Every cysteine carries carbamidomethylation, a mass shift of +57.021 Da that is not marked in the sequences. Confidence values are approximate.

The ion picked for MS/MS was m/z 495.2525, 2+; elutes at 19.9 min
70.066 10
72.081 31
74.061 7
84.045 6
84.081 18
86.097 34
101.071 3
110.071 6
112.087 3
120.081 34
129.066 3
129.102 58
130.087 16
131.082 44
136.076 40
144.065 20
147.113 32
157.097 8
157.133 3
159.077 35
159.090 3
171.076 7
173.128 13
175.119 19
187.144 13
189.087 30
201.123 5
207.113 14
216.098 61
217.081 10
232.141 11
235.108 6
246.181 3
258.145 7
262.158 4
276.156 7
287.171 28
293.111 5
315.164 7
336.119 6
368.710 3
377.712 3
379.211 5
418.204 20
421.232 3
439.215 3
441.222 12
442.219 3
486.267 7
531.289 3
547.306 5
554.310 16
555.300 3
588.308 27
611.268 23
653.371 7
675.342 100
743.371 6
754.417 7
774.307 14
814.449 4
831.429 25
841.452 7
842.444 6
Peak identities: 72.08 imm V, 84.05 imm E-H2O, 86.10 imm L/I, 101.07 AG-CO internal, 112.09 imm R-NH3, 129.07 AG internal, 129.10 GV-CO internal, 131.08 a2, 157.10 GV internal, 159.08 b2, 175.12 y1, 216.10 b3, 232.14 y2, 258.15 SGL internal, 287.17 a4, 315.16 b4, 418.20 y4, 531.29 y5, 588.31 y6, 675.34 y7, 831.43 y9
Suggested sequence: SAGVSGLGEGR
Probability correct: 99%
Other possibilities: nothing close
Modified residues: none
Chemical formula: C39H68N14O16
Precursor mass error: -3.4 ppm
Share of listed intensity explained: 54%
Source protein: Sugar-phosphate dehydrogenase (FRAAL4438, Q0RHE9)
Residues: 57-67
Neutral mass: 988.490 Da
Stretches of unproven order: S1-A2, G8-E9

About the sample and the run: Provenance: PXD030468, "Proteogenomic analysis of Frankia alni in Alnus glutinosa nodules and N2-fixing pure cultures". The sample analysed here came from Frankia alni. Conditions of this sample: strain: ACN14a. Proteins were cut into peptides with trypsin. These spectra were measured on Q Exactive HF.